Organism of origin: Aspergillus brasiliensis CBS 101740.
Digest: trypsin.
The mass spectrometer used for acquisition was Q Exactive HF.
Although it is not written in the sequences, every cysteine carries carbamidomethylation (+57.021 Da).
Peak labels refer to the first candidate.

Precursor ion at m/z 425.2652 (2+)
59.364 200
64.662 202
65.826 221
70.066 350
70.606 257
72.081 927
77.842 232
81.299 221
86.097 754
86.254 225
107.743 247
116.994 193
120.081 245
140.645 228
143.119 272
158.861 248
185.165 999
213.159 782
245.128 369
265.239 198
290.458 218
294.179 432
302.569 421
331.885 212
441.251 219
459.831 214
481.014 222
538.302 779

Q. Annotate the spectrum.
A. 70.066 [Imm-P], 72.081 [Imm-V], 86.097 [Imm-L/I], 120.081 [Imm-F], 185.165 [a2], 213.159 [b2], 245.128 [internal PF], 294.179 [y2], 441.251 [y3], 538.302 [y4]

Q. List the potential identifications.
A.
1) VLVPFFK	95%

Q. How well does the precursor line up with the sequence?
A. The computed m/z is 425.2653; the error is therefore -0.2 ppm.

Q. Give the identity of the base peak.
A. That peak, m/z 185.165, is a2: the first 2 residues (VL), charge 1+, minus CO.

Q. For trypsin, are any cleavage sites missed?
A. Count: 0.

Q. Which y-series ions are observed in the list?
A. y2, y3 and y4.